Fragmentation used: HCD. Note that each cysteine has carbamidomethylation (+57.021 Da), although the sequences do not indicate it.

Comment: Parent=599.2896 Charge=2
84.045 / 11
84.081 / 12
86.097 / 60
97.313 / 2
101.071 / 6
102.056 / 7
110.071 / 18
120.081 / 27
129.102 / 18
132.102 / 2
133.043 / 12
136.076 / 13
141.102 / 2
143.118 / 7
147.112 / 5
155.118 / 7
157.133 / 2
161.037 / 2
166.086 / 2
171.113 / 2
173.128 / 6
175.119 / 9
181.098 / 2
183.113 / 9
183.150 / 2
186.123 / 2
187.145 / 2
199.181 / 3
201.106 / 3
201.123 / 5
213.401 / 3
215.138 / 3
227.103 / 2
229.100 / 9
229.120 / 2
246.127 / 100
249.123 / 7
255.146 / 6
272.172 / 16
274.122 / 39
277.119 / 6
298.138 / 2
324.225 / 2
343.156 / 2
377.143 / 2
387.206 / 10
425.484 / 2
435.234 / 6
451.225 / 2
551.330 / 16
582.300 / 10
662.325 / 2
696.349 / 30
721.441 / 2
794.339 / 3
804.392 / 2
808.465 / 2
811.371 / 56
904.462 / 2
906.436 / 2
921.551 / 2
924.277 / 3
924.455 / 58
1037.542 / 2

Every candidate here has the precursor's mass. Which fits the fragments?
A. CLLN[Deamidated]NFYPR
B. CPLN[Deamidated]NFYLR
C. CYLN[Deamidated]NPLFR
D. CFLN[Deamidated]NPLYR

Answer: A (CLLN[Deamidated]NFYPR).

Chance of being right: 0.99
Labelled peaks:
246.13,a_2
86.10,Imm-L/I
924.46,y_7
811.37,y_6
274.12,b_2
696.35,y_5
120.08,Imm-F
272.17,y_2
136.08,Imm-Y
133.04,a_1
387.21,b_3
582.30,y_4
175.12,y_1
255.15,y_2-NH3
435.23,y_3
201.12,internal LN[Deamidated]-CO
794.34,y_6-NH3
229.12,internal LN[Deamidated]
1037.54,y_8
377.14,internal N[Deamidated]NF